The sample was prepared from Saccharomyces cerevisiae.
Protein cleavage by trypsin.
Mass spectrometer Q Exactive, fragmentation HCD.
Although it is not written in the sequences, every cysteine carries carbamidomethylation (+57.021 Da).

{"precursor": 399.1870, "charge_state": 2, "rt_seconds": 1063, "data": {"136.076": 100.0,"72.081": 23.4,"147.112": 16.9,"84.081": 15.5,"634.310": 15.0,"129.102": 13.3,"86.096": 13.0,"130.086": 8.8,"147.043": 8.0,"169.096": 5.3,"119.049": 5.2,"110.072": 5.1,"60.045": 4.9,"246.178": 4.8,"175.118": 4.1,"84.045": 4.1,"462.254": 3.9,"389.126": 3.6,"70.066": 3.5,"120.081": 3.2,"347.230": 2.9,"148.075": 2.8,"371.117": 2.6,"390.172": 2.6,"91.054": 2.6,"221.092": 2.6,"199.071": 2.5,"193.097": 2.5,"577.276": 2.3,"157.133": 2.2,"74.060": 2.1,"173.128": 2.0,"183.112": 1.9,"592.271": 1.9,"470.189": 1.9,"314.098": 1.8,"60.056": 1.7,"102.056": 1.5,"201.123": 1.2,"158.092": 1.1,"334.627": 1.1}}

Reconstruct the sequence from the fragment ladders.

The precursor's neutral mass is 796.359 Da, given m/z 399.1870 and charge 2+.

Series: y; read from: C-terminus; start: water plus a proton (19.018):
y1 147.112: +128.094 = K
y2 246.178: +99.066 = V
y3 347.230: +101.052 = T
y4 462.254: +115.024 = D
y5 577.276: +115.022 = D
y6 634.310: +57.034 = G
MH+ exceeds the last y ion by 163.06, corresponding to Y

It matches YGDDTVK, which is 796.360 Da by calculation.

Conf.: confident
Peak assignments:
imm. V: 72.08
imm. T: 74.06
imm. K-NH3: 84.08
y1-H2O+: 129.10
y1-NH3+: 130.09
imm. Y: 136.08
y1+: 147.11
int TV-CO: 173.13
int TV-H2O: 183.11
a2+: 193.10
int TV: 201.12
b2+: 221.09
y2+: 246.18
y3+: 347.23
int GDDT: 389.13
y4+: 462.25
y5+: 577.28
y6+: 634.31